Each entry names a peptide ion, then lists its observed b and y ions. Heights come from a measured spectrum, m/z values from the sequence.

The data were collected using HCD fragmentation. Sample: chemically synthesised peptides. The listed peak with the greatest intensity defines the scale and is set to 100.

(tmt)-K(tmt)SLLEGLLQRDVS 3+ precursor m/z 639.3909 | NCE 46
106.050 (Intensität 1.00) = y1
205.118 (Intensität 2.00) = y2
294.218 (Intensität 18.01) = b1 2+
337.734 (Intensität 45.00) = b2 2+
394.276 (Intensität 43.99) = b3 2+
450.818 (Intensität 24.00) = b4 2+
515.339 (Intensität 34.01) = b5 2+
543.850 (Intensität 100.00) = b6 2+
587.428 (Intensität 8.00) = b1
600.392 (Intensität 25.00) = b7 2+
604.305 (Intensität 6.00) = y5
656.934 (Intensität 3.00) = b8 2+
674.460 (Intensität 7.00) = b2
717.389 (Intensität 6.00) = y6
787.544 (Intensität 5.00) = b3
830.473 (Intensität 2.00) = y7
887.495 (Intensität 18.01) = y8
900.628 (Intensität 3.00) = b4
1029.671 (Intensität 3.00) = b5
1086.692 (Intensität 5.00) = b6
1129.621 (Intensität 5.00) = y10
1199.776 (Intensität 2.00) = b7
1242.705 (Intensität 3.00) = y11
1329.737 (Intensität 4.00) = y12

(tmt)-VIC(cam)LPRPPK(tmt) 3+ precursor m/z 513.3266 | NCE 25
285.694 (Intensität 20.00) = y3 2+
329.239 (Intensität 14.00) = b1
376.276 (Intensität 15.00) = y1
412.271 (Intensität 7.00) = y5 2+
442.323 (Intensität 5.00) = b2
468.813 (Intensität 2.00) = y6 2+
473.328 (Intensität 10.00) = y2
484.799 (Intensität 100.00) = b6 2+
548.829 (Intensität 6.00) = y7 2+
570.381 (Intensität 75.98) = y3
602.353 (Intensität 14.00) = b3
605.371 (Intensität 27.00) = y8 2+
715.437 (Intensität 30.00) = b4

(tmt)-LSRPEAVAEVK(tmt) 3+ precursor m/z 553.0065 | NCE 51
293.697 (Intensität 15.52) = b3 2+
343.254 (Intensität 79.30) = b1
376.276 (Intensität 100.00) = y1
406.745 (Intensität 55.18) = b5 2+
430.286 (Intensität 43.12) = b2
442.264 (Intensität 18.97) = b6 2+
475.344 (Intensität 55.18) = y2
491.798 (Intensität 25.85) = b7 2+
527.316 (Intensität 18.97) = b8 2+
586.387 (Intensität 20.69) = b3
591.838 (Intensität 12.07) = b9 2+
604.387 (Intensität 24.13) = y3
675.424 (Intensität 37.94) = y4
683.440 (Intensität 1.72) = b4
774.492 (Intensität 8.62) = y5
812.483 (Intensität 24.13) = b5
845.529 (Intensität 5.17) = y6
883.520 (Intensität 12.07) = b6
982.588 (Intensität 8.62) = b7
1053.625 (Intensität 6.90) = b8
1071.625 (Intensität 3.45) = y8
1182.668 (Intensität 8.62) = b9

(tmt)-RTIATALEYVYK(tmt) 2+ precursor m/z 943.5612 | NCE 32
376.276 (Intensität 100.00) = y1
386.271 (Intensität 37.01) = b1
539.339 (Intensität 96.00) = y2
543.329 (Intensität 17.00) = b8 2+
624.861 (Intensität 24.00) = b9 2+
638.407 (Intensität 30.00) = y3
671.440 (Intensität 11.00) = b4
674.395 (Intensität 15.00) = b10 2+
801.471 (Intensität 47.00) = y4
843.525 (Intensität 10.00) = b6
930.513 (Intensität 16.00) = y5
956.609 (Intensität 10.00) = b7
1043.597 (Intensität 16.00) = y6
1085.652 (Intensität 47.00) = b8
1248.715 (Intensität 11.00) = b9
1286.719 (Intensität 12.00) = y9
1347.783 (Intensität 27.00) = b10
1500.851 (Intensität 11.00) = y11
1510.847 (Intensität 26.00) = b11

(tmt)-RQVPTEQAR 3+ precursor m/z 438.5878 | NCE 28
175.119 (Intensität 87.11) = y1
193.639 (Intensität 19.36) = b1 2+
246.156 (Intensität 9.68) = y2
257.669 (Intensität 38.72) = b2 2+
307.203 (Intensität 25.81) = b3 2+
351.182 (Intensität 35.47) = y6 2+
374.215 (Intensität 25.81) = y3
386.271 (Intensität 16.13) = b1
406.253 (Intensität 6.45) = b5 2+
470.774 (Intensität 48.39) = b6 2+
503.257 (Intensität 25.81) = y4
534.804 (Intensität 48.39) = b7 2+
570.322 (Intensität 29.03) = b8 2+
604.305 (Intensität 41.94) = y5
613.398 (Intensität 9.68) = b3
701.358 (Intensität 100.00) = y6
800.426 (Intensität 16.13) = y7
928.485 (Intensität 6.45) = y8
940.541 (Intensität 3.23) = b6

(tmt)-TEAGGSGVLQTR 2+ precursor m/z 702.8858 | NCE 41
175.119 (Intensität 83.01) = y1
276.167 (Intensität 18.99) = y2
331.218 (Intensität 40.99) = b1
404.225 (Intensität 13.00) = y3
460.260 (Intensität 58.98) = b2
517.309 (Intensität 11.00) = y4
531.298 (Intensität 24.00) = b3
588.319 (Intensität 16.00) = b4
616.378 (Intensität 3.00) = y5
645.341 (Intensität 17.00) = b5
673.399 (Intensität 9.00) = y6
732.373 (Intensität 20.00) = b6
760.431 (Intensität 6.00) = y7
789.394 (Intensität 100.00) = b7
817.453 (Intensität 8.00) = y8
874.474 (Intensität 22.00) = y9
888.462 (Intensität 56.01) = b8
945.511 (Intensität 39.99) = y10
1001.547 (Intensität 17.00) = b9
1074.554 (Intensität 18.99) = y11
1129.605 (Intensität 4.00) = b10

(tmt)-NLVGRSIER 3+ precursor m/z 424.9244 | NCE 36
175.119 (Intensität 75.00) = y1
304.162 (Intensität 11.00) = y2
330.693 (Intensität 3.00) = y5 2+
344.213 (Intensität 75.00) = b1
359.204 (Intensität 6.00) = y6 2+
385.248 (Intensität 23.00) = b5 2+
408.738 (Intensität 7.00) = y7 2+
417.246 (Intensität 12.00) = y3
428.764 (Intensität 17.00) = b6 2+
457.297 (Intensität 100.00) = b2
465.280 (Intensität 10.00) = y8 2+
485.306 (Intensität 13.00) = b7 2+
504.278 (Intensität 42.99) = y4
549.827 (Intensität 36.01) = b8 2+
556.366 (Intensität 18.01) = b3
613.387 (Intensität 8.00) = b4
660.379 (Intensität 2.00) = y5
717.400 (Intensität 2.00) = y6
816.469 (Intensität 1.00) = y7

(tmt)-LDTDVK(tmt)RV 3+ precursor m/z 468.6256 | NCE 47
118.086 (Intensität 2.08) = y1
274.187 (Intensität 8.33) = y2
316.226 (Intensität 83.35) = y3 2+
343.254 (Intensität 35.42) = b1
365.760 (Intensität 25.00) = y4 2+
458.281 (Intensität 93.75) = b2
473.798 (Intensität 10.42) = y6 2+
559.329 (Intensität 20.84) = b3
565.845 (Intensität 8.33) = b6 2+
674.356 (Intensität 100.00) = b4
773.424 (Intensität 8.33) = b5